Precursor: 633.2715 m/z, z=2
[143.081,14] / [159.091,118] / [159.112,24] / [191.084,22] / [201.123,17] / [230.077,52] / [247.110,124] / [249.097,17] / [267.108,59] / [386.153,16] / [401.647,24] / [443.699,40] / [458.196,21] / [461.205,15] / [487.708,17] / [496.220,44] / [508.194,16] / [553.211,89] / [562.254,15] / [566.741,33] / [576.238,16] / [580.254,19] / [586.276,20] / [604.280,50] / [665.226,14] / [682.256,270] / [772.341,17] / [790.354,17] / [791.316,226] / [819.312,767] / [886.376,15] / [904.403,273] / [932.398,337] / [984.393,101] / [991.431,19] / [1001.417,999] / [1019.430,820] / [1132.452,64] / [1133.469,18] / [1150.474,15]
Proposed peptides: {"DNWHEHISMP": "confident, 99%"}
PTMs: none | Mass error: -0.8 ppm | Bonds covered: 7 of 9 | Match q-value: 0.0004 | From protein: Serine/threonine-protein kinase/endoribonuclease IRE2 (ERN2, Q76MJ5) | Position in protein: 821-830 | Taxon: Homo sapiens | Cleavage: one end was not made by the enzyme | Residues the ladder does not order: D1-N2, W3-H4
What each peak is: y2 at 247.110, b2 at 230.077, b4 at 553.211, b5 at 682.256, b6 at 819.312, b7 at 932.398, b8 at 1019.430, b9 at 1150.474, b5-NH3 at 665.226, b6-NH3++ at 401.647, b8-H2O at 1001.417, b9-H2O at 1132.452, a6 at 791.316, a7 at 904.403, a8 at 991.431, IS internal at 201.123, HE-H2O internal at 249.097, HE internal at 267.108, immonium W at 159.091

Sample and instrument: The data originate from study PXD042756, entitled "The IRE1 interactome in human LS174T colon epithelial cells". The sample was obtained from Homo sapiens. The sample: strain: LS174T; material: colon epithelial cell line. The sample was digested using trypsin. Recorded on Q Exactive. Peaks come from MaxQuant's processed lists, in which most multiply charged fragments are given as 1+.